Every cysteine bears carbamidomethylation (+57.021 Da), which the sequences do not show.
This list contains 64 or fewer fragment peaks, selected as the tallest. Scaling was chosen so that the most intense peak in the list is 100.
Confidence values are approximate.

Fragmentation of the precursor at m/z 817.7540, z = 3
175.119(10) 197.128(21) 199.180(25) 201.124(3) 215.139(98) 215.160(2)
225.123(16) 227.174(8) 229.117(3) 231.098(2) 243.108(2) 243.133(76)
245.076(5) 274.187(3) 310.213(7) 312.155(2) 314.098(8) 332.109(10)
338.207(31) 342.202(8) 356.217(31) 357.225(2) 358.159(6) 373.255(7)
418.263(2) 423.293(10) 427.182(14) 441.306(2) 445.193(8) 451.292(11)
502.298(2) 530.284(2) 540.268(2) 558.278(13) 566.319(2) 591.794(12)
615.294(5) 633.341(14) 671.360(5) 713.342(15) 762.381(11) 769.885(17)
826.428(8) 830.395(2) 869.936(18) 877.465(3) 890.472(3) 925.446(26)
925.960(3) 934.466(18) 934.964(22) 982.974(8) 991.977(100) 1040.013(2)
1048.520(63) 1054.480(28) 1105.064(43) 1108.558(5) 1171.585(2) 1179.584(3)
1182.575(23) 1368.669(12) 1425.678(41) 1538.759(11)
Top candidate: ELLIDESLIGWKEYEMEVVR
Confidence: 0.99
Modifications: none | Monoisotopic mass: 2450.2403 Da | Error: -0.1 ppm | Explained intensity: 89% | Bonds covered: 18 of 19 | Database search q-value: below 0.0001 | Protein: Carbamoyl phosphate synthase large chain (carB, P63737) | Location: 203-222 | Taxon: Escherichia coli
Assigned peaks: 175.119 (y1), 199.180 (internal-LL-CO), 201.124 (internal-SL), 215.139 (a2), 225.123 (b2-H2O), 227.174 (internal-LL), 229.117 (internal-ID), 243.133 (b2), 245.076 (internal-DE), 274.187 (y2), 314.098 (internal-DES-H2O), 332.109 (internal-DES), 338.207 (b3-H2O), 342.202 (internal-LID), 356.217 (b3), 358.159 (internal-IDE), 373.255 (y3), 445.193 (internal-IDES), 451.292 (b4-H2O), 502.298 (y4), 566.319 (b5-H2O), 591.794 (y9 2+), 633.341 (y5), 713.342 (y11 2+), 762.381 (y6), 769.885 (y12 2+), 826.428 (y13 2+), 869.936 (y14 2+), 925.446 (y7), 925.960 (y15-NH3 2+), 934.466 (y15 2+), 934.964 (y15 2+ isotope), 982.974 (y16-H2O 2+), 991.977 (y16 2+), 1048.520 (y17 2+), 1054.480 (y8), 1105.064 (y18 2+), 1182.575 (y9), 1368.669 (y10), 1425.678 (y11), 1538.759 (y12)

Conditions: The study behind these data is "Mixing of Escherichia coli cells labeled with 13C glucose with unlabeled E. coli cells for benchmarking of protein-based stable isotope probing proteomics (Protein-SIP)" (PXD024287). Species sampled: Escherichia coli. Sample details: strain: K-12; material: cell pellet; medium: M9 minimal medium with glucose. The proteins had been digested by trypsin. Spectra from Q Exactive Plus, fragmentation method HCD.